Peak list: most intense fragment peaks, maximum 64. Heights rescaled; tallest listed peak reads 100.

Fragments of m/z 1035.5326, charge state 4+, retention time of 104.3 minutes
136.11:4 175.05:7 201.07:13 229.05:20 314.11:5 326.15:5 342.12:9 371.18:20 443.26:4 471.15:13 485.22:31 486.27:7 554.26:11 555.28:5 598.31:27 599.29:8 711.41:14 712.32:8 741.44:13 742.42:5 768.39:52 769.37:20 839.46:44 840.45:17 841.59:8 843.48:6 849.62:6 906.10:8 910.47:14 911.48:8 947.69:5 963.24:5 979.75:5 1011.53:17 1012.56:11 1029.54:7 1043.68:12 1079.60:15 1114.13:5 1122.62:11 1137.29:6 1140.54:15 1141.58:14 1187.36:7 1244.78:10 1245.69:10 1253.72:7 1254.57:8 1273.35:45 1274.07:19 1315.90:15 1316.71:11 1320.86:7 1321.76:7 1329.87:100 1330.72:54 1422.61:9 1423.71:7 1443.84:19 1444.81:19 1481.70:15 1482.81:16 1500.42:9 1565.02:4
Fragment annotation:
* 175.05 = y1 +R
* 371.18 = y3 +PV
* 485.22 = y4 +N
* 598.31 = y5 +L
* 711.41 = y6 +L
* 768.39 = y7 +G
* 839.46 = y8 +A
* 910.47 = y9 +A
* 1011.53 = y10 +T
* 1140.54 = y11 +E
* 1253.72 = y12 +I
* 1481.70 = y14 +PM
* 741.44 = y14 2+
* 201.07 = b2 +SL
* 1422.61 = b12
* 906.10 = b15 2+ +PYQ
* 1187.36 = b20 2+
* 1244.78 = b21 2+ +N[+0.9840]
* 1273.35 = b22 2+ +G
* 1329.87 = b23 2+ +L
* 1443.84 = b25 2+ +PM
* 1500.42 = b26 2+ +I
* 1565.02 = b27 2+ +E
* 1043.68 = b17 2+ or b27 3+
* 1122.62 = b19 2+ or y11-H2O
* 136.11 = imm Y
* 486.27 = y4 M+1
* 599.29 = y5 M+1
* 712.32 = y6 M+1
* 769.37 = y7 M+1
* 840.45 = y8 M+1
* 911.48 = y9 M+1
* 1012.56 = y10 M+1
* 1141.58 = y11 M+1
* 1423.71 = b12 M+1
* 1482.81 = y14 M+1
Leading candidate: SLADIQQRYPHLPYQFQASEN[+0.9840]GLPMIETAAGLLNPVR
Reliability: low
Also possible: SLADIQ[+0.9840]QRYPHLPYQFQASENGLPMIETAAGLLNPVR - very low; SLADIQQ[+0.9840]RYPHLPYQFQASENGLPMIETAAGLLNPVR - very low; SLADIQQRYPHLPYQFQ[+0.9840]ASENGLPMIETAAGLLNPVR - very low

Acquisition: The peptides result from digestion with trypsin. Instrument: Orbitrap Fusion (fragmentation by HCD). Fragment masses are of low resolution, good to about 0.5 m/z.